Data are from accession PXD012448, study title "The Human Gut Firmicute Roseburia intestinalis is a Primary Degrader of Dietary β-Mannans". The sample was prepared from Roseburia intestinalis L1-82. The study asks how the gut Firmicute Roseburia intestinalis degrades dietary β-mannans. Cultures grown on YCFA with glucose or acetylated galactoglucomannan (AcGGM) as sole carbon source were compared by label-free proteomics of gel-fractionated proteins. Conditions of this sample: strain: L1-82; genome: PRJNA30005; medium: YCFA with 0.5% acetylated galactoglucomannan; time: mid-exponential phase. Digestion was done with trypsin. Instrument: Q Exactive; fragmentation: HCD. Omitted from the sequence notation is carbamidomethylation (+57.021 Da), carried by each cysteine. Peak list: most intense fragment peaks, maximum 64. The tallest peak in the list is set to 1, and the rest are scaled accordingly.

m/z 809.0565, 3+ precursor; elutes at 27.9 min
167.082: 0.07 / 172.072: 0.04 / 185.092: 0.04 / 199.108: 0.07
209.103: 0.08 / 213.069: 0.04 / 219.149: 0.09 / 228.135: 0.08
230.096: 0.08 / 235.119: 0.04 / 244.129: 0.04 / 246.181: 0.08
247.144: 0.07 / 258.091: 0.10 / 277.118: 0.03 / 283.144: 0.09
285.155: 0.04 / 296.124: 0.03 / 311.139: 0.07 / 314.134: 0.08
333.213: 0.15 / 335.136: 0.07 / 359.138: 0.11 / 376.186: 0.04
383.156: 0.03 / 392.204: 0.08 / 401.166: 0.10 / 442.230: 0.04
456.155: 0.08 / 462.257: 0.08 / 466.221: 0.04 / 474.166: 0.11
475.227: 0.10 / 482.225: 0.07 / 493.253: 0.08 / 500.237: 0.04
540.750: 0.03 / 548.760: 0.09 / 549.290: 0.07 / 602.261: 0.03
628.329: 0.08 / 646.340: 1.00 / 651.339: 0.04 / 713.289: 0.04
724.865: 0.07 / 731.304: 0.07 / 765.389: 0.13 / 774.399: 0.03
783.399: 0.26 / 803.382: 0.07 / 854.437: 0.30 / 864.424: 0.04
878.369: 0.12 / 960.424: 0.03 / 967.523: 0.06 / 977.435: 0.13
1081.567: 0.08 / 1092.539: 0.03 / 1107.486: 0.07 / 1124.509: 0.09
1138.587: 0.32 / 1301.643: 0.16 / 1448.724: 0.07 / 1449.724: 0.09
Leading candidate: CPTDKEFVFYGNLAHPSESVK
Estimated confidence: very high
Not ruled out: none
PTMs: only the fixed ones
Theoretical neutral mass: 2424.1420 Da
Error: +2.3 ppm
Share of listed intensity explained: 90%
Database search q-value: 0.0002
Organism: Roseburia intestinalis
Assignments:
167.082: 0.07 (int. PS-H2O) / 172.072: 0.04 (int. GN) / 185.092: 0.04 (int. PS) / 199.108: 0.07 (int. PT)
209.103: 0.08 (int. AH) / 213.069: 0.04 (?) / 219.149: 0.09 (int. FV-CO) / 228.135: 0.08 (int. NL)
230.096: 0.08 (a2) / 235.119: 0.04 (int. HP) / 244.129: 0.04 (int. DK) / 246.181: 0.08 (y2)
247.144: 0.07 (int. FV) / 258.091: 0.10 (b2) / 277.118: 0.03 (int. EF) / 283.144: 0.09 (int. FY-CO)
285.155: 0.04 (int. GNL) / 296.124: 0.03 (int. PTD-H2O) / 311.139: 0.07 (int. FY) / 314.134: 0.08 (int. PTD)
333.213: 0.15 (y3) / 335.136: 0.07 (int. YGN) / 359.138: 0.11 (b3) / 376.186: 0.04 (int. EFV)
383.156: 0.03 (?) / 392.204: 0.08 (y7++) / 401.166: 0.10 (int. PSES) / 442.230: 0.04 (int. PTDK)
456.155: 0.08 (b4-H2O) / 462.257: 0.08 (y4) / 466.221: 0.04 (?) / 474.166: 0.11 (b4)
475.227: 0.10 (?) / 482.225: 0.07 (?) / 493.253: 0.08 (?) / 500.237: 0.04 (int. PSESV)
540.750: 0.03 (?) / 548.760: 0.09 (?) / 549.290: 0.07 (y5) / 602.261: 0.03 (b5)
628.329: 0.08 (y6-H2O) / 646.340: 1.00 (y6) / 651.339: 0.04 (?) / 713.289: 0.04 (b6-H2O)
724.865: 0.07 (y13++) / 731.304: 0.07 (b6) / 765.389: 0.13 (y7-H2O) / 774.399: 0.03 (y14++)
783.399: 0.26 (y7) / 803.382: 0.07 (parent-NH3+++) / 854.437: 0.30 (y8) / 864.424: 0.04 (?)
878.369: 0.12 (b7) / 960.424: 0.03 (b8-NH3) / 967.523: 0.06 (y9) / 977.435: 0.13 (b8)
1081.567: 0.08 (y10) / 1092.539: 0.03 (?) / 1107.486: 0.07 (b9-NH3) / 1124.509: 0.09 (b9)
1138.587: 0.32 (y11) / 1301.643: 0.16 (y12) / 1448.724: 0.07 (y13) / 1449.724: 0.09 (y13 13C)